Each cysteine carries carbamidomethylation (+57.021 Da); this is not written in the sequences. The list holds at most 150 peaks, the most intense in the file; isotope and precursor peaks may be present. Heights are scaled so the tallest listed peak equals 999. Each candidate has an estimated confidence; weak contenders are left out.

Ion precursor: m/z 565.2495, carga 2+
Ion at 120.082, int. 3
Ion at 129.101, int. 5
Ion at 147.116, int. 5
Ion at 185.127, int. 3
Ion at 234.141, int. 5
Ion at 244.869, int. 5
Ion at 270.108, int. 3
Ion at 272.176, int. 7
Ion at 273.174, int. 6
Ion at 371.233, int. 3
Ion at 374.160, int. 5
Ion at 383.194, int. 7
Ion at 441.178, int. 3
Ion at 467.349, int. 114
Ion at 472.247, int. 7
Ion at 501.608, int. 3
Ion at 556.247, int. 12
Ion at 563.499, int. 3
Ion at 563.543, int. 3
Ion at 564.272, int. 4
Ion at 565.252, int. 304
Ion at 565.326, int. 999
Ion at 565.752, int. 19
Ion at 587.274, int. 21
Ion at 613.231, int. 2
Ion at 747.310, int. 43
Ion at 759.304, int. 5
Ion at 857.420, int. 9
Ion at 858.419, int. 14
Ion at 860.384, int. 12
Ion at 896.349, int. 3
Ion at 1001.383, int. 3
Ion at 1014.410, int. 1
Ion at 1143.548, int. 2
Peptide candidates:
1. [-17.0265]-QSALCDTHSK | 99%
Chemical formula: C45H72N14O18S | Calculated mass: 1128.4870 Da | Mass error: -2.2 ppm | Matched intensity: 27% | Observed mass: 1128.484 Da
Annotated peaks:
y2	234.141
y4	472.247
y5	587.274
y6	747.310
y6++	374.160
y7	860.384
b3	270.108
b4	383.194
b7	759.304
b8	896.349
y1-H2O	129.101
parent-H2O++	556.247
parent++	565.252
parent++ isotope	565.752

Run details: Source species: Actinidia chinensis. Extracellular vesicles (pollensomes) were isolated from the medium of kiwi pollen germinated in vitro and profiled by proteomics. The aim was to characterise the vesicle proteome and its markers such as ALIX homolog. Conditions of this sample: material: extracellular vesicles from pollen; treatment: germinated pollen; medium: germination medium (10% sucrose, boric acid, calcium nitrate). Proteolytic enzyme: trypsin. Recorded on TripleTOF 6600.